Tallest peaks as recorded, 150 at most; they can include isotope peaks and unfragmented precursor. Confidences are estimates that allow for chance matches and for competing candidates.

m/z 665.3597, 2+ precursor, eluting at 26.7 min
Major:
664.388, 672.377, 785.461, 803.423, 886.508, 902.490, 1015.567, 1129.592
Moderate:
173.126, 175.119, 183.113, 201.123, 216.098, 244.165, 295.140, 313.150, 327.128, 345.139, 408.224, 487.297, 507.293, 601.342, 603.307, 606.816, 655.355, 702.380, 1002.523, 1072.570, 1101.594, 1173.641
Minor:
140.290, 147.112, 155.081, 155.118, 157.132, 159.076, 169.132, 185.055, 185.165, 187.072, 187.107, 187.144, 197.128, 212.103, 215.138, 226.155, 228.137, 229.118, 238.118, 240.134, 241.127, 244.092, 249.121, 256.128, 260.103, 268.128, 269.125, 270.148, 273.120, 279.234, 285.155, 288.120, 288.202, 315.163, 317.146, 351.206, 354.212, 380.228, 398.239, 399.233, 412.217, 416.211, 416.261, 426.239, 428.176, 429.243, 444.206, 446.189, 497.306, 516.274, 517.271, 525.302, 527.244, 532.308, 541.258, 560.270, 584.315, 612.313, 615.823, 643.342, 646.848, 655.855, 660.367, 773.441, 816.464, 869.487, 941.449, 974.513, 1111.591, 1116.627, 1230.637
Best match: VTGGETIANAQLR
Match confidence: confident
Other contenders: nothing close
Mods: none
Elemental formula: C55H96N18O20
Calculated mass: 1328.7048 Da
Precursor mass error: +0.0 ppm
Intensity explained: 51%
Bonds covered: 12 of 12
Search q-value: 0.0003
Precursor neutral mass: 1328.705 Da
Residues the ladder does not order: none
Peak annotations:
y1	175.119
y2	288.202
y3	416.261
y4	487.297
y5	601.342
y6	672.377
y7	785.461
y8	886.508
y10	1072.570
y11	1129.592
y12	1230.637
y12 2+	615.823
b2	201.123
b4	315.163
b5	444.206
y3-NH3	399.233
y5-NH3	584.315
y6-NH3	655.355
y8-NH3	869.487
y11-H2O	1111.591
y12-H2O 2+	606.816
b2-H2O	183.113
b3-H2O	240.134
b6-H2O	527.244
a2	173.126
a5	416.211
internal TG	159.076
internal GE	187.072
internal TI-CO	187.144
internal TI-H2O	197.128
internal TI	215.138
internal TGG	216.098
internal GGE	244.092
internal GET	288.120
internal TGGE	345.139

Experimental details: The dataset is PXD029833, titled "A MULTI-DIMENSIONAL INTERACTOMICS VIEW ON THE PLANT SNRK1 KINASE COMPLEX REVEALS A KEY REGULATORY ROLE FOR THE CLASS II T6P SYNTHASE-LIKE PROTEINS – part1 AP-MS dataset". Sample species: Arabidopsis thaliana. Proteins were cut into peptides with trypsin.